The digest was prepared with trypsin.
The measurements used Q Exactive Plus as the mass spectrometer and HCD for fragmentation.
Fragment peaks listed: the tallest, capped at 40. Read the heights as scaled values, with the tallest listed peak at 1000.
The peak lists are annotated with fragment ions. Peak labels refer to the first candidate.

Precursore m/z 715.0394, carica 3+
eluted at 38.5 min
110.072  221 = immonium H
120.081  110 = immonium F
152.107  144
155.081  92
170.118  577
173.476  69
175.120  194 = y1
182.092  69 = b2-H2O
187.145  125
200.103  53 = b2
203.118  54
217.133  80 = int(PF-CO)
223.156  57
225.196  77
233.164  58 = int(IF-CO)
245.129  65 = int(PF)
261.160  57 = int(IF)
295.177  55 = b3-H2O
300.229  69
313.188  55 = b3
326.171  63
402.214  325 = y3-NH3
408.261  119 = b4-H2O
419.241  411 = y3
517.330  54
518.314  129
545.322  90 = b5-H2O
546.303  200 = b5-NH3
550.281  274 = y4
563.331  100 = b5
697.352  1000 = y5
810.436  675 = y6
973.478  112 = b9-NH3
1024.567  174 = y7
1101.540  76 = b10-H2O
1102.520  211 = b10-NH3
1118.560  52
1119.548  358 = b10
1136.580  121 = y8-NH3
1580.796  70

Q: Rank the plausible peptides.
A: QAILHPDTNEK[hydroxyisobutyryl]IFMPFR (fairly high, 90%)

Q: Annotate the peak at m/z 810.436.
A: Peak m/z 810.436 -> y6: the last 6 residues (IFMPFR), charge 1+.

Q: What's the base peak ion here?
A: What appears at m/z 697.352 is y5, namely the last 5 residues (FMPFR), charge 1+.